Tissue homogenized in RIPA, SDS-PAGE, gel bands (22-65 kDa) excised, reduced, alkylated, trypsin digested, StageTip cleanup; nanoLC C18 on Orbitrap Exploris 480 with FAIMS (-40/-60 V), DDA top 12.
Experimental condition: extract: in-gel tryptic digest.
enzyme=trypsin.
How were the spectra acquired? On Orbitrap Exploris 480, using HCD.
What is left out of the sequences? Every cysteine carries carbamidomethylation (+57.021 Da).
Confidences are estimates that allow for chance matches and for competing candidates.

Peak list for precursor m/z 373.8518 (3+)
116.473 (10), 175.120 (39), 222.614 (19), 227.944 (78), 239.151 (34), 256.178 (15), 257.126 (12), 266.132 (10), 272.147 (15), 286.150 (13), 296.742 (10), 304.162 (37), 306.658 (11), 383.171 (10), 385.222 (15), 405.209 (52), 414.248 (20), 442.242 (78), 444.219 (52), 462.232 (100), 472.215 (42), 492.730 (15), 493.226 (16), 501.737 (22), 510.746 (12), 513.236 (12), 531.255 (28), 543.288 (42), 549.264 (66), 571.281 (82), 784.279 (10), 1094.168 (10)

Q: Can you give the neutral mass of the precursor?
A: Result 1118.534 Da; calc: (m/z − 1.00728) × 3.

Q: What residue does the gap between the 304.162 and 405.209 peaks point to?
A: Taking the difference yields 101.047, in agreement with threonine (T), residue mass 101.048.

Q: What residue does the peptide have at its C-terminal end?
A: Arginine, i.e. R.

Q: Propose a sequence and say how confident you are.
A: VREGESGTER
Chance of being right: 99%

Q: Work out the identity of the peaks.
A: y4 at 462.232 | b5 at 571.281 | b4 at 442.242 | y5 at 549.264 | y3 at 405.209 | y4-H2O at 444.219 | REGE internal at 472.215 | a5 at 543.288 | y1 at 175.120 | y2 at 304.162 | b2-NH3 at 239.151 | y5-H2O at 531.255 | y9-H2O²⁺ at 501.737 | a4 at 414.248 | y4-H2O²⁺ at 222.614 | b2 at 256.178 | b3 at 385.222 | b5²⁺ at 286.150 | y9²⁺ at 510.746 | y5-H2O²⁺ at 266.132

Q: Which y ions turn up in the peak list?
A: y1, y2, y3, y4, y5 and y9.

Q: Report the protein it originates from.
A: Serum deprivation-response protein (Cavin2, A0AAX6Q894, Heterocephalus glaber), residues 300 to 309 (shared; other genes: 1).

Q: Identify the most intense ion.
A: The ion at m/z 462.232 is y4, corresponding to the last 4 residues (GTER), charge 1+.

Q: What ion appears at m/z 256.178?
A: It is b2 at m/z 256.178: the first 2 residues (VR), charge 1+.